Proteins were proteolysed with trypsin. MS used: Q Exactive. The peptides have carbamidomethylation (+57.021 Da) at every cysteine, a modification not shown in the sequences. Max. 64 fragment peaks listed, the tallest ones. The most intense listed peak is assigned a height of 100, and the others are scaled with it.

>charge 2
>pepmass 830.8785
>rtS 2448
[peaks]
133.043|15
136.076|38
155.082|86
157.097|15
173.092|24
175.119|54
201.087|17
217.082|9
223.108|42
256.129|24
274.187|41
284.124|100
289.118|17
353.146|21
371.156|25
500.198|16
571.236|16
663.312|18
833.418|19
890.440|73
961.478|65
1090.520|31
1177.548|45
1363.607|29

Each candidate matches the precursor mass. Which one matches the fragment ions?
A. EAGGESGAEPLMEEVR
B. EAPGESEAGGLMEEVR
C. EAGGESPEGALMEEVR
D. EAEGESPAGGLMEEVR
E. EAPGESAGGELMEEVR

EAPGESEAGGLMEEVR, labeled B. Matching the b and y ions to the spectrum gives 4 for A, 11 for B, 4 for C, 7 for D and 8 for E.

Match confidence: 0.99
Ion assignments: 175.119 -> y1 +R, 274.187 -> y2 +V, 663.312 -> y5 +MEE, 833.418 -> y7 +GL, 890.440 -> y8 +G, 961.478 -> y9 +A, 1090.520 -> y10 +E, 1177.548 -> y11 +S, 1363.607 -> y13 +GE, 201.087 -> b2 +EA, 571.236 -> b6, 173.092 -> a2, 155.082 -> int. PG, 217.082 -> int. ES, 284.124 -> int. PGE, 371.156 -> int. PGES, 500.198 -> int. PGESE